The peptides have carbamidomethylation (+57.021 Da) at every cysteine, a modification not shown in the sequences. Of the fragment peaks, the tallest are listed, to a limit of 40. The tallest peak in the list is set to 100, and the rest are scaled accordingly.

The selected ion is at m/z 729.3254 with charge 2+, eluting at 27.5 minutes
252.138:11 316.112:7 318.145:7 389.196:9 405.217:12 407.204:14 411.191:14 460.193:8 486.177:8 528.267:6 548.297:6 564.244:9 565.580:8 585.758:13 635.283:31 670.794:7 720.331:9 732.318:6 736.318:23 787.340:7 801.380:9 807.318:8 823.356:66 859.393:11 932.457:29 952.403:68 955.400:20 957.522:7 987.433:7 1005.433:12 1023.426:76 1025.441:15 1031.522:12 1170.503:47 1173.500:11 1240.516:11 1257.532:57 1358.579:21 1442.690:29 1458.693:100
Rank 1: VTSFAESTACDAAK
Estimated probability: 99%
Calculated monoisotopic mass: 1456.6504 Da
Annotation: 1023.426 [y10] | 952.403 [y9] | 823.356 [y8] | 1257.532 [y12] | 1170.503 [y11] | 635.283 [y6] | 736.318 [y7] | 1358.579 [y13] | 585.758 [y11^2+] | 1005.433 [y10-H2O] | 1240.516 [b12] | 720.331 [precursor-H2O^2+] | 564.244 [y5] | 670.794 [y13-H2O^2+]

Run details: The protease here was trypsin. The experiment used timsTOF Pro as its mass spectrometer.